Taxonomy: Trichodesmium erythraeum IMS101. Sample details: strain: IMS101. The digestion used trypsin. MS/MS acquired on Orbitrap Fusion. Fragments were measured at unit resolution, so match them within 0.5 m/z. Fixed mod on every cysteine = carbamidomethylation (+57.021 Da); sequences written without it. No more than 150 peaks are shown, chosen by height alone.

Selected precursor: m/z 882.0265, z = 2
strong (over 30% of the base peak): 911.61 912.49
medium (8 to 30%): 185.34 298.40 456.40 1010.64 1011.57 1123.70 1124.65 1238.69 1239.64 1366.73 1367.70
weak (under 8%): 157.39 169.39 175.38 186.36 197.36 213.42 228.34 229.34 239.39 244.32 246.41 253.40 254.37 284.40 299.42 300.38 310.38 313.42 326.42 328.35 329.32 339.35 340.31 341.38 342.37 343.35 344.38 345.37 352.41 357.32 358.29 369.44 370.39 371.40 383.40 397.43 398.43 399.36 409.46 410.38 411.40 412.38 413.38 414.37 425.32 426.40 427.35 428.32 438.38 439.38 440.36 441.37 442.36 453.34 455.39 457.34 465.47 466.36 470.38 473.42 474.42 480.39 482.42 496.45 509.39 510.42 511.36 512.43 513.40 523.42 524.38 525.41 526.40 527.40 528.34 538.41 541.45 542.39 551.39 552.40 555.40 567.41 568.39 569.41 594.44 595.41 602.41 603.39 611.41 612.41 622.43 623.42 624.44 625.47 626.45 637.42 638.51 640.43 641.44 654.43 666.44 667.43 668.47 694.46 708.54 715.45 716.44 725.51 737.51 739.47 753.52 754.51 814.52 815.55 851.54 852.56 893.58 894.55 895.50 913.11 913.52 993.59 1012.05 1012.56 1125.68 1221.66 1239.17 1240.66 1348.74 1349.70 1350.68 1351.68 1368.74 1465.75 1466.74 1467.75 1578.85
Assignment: IALVQDLVPVLEQVAR - 99%
Molecular formula: C80H139N21O23; Calculated mass: 1762.0353 Da; Share of listed intensity explained: 67%; Cleavages seen: 12 of 15; Protein's organism: Trichodesmium erythraeum; Measured neutral mass: 1762.038 Da; Order not shown by the fragments: I1-A2, Q13-A15
Fragment annotation:
911.61	y8
912.49	y8 M+1
1010.64	y9
1366.73	y12
1238.69	y11
185.34	b2
1123.70	y10
298.40	b3
1367.70	y12 M+1
1011.57	y9 M+1
1124.65	y10 M+1
456.40	y8^2+ or y4-NH3
1349.70	y12-NH3
640.43	b6
473.42	y4
397.43	b4
894.55	y8-NH3
1465.75	y13
1350.68	y12-NH3 M+1
715.45	y6
369.44	a4
228.34	y2-H2O
1466.74	y13 M+1
328.35	y3-NH3
175.38	y1
623.42	b6-NH3
602.41	y5
1348.74	y12-H2O
814.52	y7
622.43	b6-H2O
641.44	b6 M+1
895.50	y8-NH3 M+1
474.42	y4 M+1
716.44	y6 M+1
398.43	b4 M+1
624.44	b6-NH3 M+1
603.39	y5 M+1
815.55	y7 M+1